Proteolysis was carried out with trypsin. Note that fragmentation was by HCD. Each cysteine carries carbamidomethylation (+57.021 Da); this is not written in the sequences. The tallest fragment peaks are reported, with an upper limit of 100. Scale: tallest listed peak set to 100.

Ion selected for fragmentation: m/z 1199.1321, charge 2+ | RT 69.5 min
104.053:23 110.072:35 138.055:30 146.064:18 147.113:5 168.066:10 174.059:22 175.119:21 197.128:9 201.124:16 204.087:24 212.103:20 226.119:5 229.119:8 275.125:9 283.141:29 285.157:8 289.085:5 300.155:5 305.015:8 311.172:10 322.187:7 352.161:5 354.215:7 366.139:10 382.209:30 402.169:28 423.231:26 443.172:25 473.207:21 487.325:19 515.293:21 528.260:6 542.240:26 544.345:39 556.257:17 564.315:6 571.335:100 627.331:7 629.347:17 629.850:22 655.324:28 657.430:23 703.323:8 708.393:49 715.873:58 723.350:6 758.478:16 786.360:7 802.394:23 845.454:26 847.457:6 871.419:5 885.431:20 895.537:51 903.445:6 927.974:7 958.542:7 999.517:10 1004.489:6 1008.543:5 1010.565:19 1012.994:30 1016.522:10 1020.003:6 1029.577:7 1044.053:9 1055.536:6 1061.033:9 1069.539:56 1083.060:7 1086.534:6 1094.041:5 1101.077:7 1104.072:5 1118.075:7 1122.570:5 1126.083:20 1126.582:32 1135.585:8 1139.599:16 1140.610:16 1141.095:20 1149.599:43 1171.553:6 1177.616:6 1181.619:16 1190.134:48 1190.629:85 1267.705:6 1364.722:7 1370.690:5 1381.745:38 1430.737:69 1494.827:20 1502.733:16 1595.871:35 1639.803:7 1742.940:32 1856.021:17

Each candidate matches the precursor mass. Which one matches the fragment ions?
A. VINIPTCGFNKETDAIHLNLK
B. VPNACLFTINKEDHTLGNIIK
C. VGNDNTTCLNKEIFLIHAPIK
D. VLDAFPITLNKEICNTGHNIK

Answer B: VPNACLFTINKEDHTLGNIIK.

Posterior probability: 99%
Assigned peaks:
1190.629  prec-NH3^2
1069.539  b19^2
895.537  y8
1190.134  prec-H2O^2
1149.599  y20^2
544.345  y5
1381.745  y12
110.072  Imm-H
1595.871  y14
1126.582  b20^2 iso1
1742.940  y15
1012.994  b18^2
382.209  b4
283.141  int. PNA
655.324  b6
542.240  b5
443.172  int. PNAC
657.430  y6
802.394  b7
885.431  b8-H2O
1141.095  y20-NH3^2
1126.083  b20^2
1494.827  y13
212.103  int. PN
1010.565  y9
487.325  y4
556.257  int. PNACL
1856.021  y16
1502.733  b13
1140.610  y10 iso1
758.478  y7
1139.599  y10
311.172  b3
1016.522  b9
1061.033  b19-NH3^2
1044.053  y18^2
197.128  b2
285.157  int. LGN
703.323  int. PNACLF
627.331  a6
1101.077  y19^2
1639.803  b14
1364.722  y12-NH3
354.215  a4
903.445  b8
1267.705  y11
1004.489  b18-NH3^2
1370.690  b12-NH3
1008.543  y17^2
147.113  y1
1122.570  y10-NH3